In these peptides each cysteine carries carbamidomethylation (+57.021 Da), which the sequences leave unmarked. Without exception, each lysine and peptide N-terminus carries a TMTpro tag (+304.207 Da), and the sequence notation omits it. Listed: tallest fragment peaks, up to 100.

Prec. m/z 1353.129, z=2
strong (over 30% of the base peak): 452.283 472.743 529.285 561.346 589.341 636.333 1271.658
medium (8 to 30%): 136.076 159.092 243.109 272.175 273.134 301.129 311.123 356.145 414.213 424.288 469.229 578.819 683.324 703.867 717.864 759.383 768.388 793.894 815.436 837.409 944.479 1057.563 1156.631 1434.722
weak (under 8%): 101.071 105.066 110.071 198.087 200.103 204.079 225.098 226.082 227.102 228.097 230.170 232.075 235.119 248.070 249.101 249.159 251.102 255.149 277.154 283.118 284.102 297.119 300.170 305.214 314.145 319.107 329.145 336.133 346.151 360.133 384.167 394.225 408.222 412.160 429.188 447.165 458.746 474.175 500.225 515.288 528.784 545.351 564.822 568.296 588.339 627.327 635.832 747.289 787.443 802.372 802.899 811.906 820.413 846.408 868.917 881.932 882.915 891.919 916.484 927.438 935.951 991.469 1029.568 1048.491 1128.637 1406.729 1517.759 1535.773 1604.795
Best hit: FHPEELVDYTSCAQNWIYE (0.99)
Formula: C117[13C]7H174N26[15N]2O38S; Monoisotopic mass: 2704.2440 Da; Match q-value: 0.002; Taxon: Homo sapiens; Peptide ends: one end was not made by the enzyme
What each peak is: y2 +YE at 311.123; b1 +F at 452.283; b2 +H at 589.341; b4 +PE at 815.436; b5 +E at 944.479; b6 +L at 1057.563; b7 +V at 1156.631; b8 +D at 1271.658; b9 +Y at 1434.722; b9++ at 717.864; b10 +T at 1535.773; b10++ at 768.388; b11++ +S at 811.906; b12++ +C at 891.919; b13++ +A at 927.438; b14++ +Q at 991.469; b15++ +N at 1048.491; b10-H2O at 1517.759; b10-H2O++ at 759.383; b11-H2O at 1604.795; b11-H2O++ at 802.899; b12-H2O++ at 882.915; a1 at 424.288; a2 at 561.346; a4 at 787.443; a5 at 916.484; a6 at 1029.568; a7 at 1128.637; a9 at 1406.729; internal AQ at 200.103; internal CA-CO at 204.079; internal PE at 227.102; internal CA at 232.075; internal HP at 235.119; internal QN at 243.109; internal SC at 248.070; internal IY-CO at 249.159; internal WI-CO at 272.175; internal NW-CO at 273.134; internal IY at 277.154; internal WI at 300.170; internal NW at 301.129; internal AQN at 314.145; internal SCA at 319.107; internal PEE at 356.145; internal CAQ at 360.133; internal NWI at 414.213; internal QNW at 429.188; internal SCAQ at 447.165; internal PEEL at 469.229; internal CAQN at 474.175; internal AQNW at 500.225; internal PEELV at 568.296; internal PEELVD at 683.324; imm. Q at 101.071; imm. H at 110.071; imm. Y at 136.076; imm. W at 159.092; tag ion at 305.214

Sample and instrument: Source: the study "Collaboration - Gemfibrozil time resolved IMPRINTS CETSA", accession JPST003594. Taxon: Homo sapiens. Sample conditions: strain: PC3; fraction: 8. Protease for the digest: trypsin. Data were collected with HCD fragmentation on Q Exactive.